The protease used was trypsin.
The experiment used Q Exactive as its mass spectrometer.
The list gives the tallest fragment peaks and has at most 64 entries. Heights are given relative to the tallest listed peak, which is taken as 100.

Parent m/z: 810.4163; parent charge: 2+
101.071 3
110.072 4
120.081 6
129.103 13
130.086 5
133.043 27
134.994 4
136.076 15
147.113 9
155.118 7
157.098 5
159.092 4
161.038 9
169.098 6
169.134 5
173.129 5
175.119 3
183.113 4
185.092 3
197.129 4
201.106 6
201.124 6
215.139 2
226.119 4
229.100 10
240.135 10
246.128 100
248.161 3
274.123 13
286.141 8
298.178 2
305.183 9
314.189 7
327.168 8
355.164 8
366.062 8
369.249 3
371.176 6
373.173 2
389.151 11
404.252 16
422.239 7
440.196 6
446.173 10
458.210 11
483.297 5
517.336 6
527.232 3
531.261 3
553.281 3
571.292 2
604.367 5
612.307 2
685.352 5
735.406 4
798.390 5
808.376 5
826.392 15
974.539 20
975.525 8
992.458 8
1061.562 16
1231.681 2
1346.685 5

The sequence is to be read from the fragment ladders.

The neutral mass of the precursor (m/z 810.4163, 2+) is 1618.818 Da.

y ladder as read from the C-terminus, with water plus a proton (19.018) as the base:
y1 147.113: +128.095 = K
y2 248.161: +101.048 = T
y3 305.183: +57.022 = G
y4 404.252: +99.069 = V
y5 517.336: +113.084 = L/I
y6 604.367: +87.031 = S
y7 735.406: +131.039 = M
y ion 974.539: +239.133 = an unassigned stretch
y ion 1061.562: +87.023 = S
y ion 1231.681: +170.119 = perhaps A + V, or G + L/I (order unknown)
Subtract the last y ion from the whole peptide (MH+): 388.14 = an unassigned stretch

b-ion ladder, read starting at the N-terminus, from a single proton (1.007):
b2 274.123: +273.116 = perhaps C(+57.02) + L/I, or S + W (order unknown)
b3 389.151: +115.028 = D
b4 446.173: +57.022 = G

From b 446.173, y 1061.562 and the neutral mass: 113.10 = L/I

These singly charged ions give only part of the sequence: [273.116 Da]DGLS[239.133 Da]MSLVGTK. Mass does not tell L from I, so L stands for either.

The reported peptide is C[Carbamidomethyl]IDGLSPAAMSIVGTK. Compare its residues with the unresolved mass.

Gap 273.116 -> C[Carbamidomethyl]I (273.115)
Gap 239.133 -> PAA (239.127)
Total: 1618.806 Da calculated, 1618.818 Da from the precursor.

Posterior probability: 99%
Peak annotations:
129.103  y1-H2O
130.086  y1-NH3
133.043  a1
147.113  y1
157.098  int(VG)
169.098  int(PA)
173.129  int(LS-CO)
183.113  int(LS-H2O)
185.092  int(SP)
201.124  int(LS)
240.135  int(PAA)
246.128  a2
248.161  y2
274.123  b2
286.141  int(IDG)
298.178  int(LSP)
305.183  y3
327.168  int(SPAA)
371.176  int(PAAM)
373.173  int(DGLS)
389.151  b3
404.252  y4
446.173  b4
458.210  int(PAAMS)
517.336  y5
571.292  int(PAAMSI)
604.367  y6
735.406  y7
974.539  y10
1061.562  y11
1231.681  y13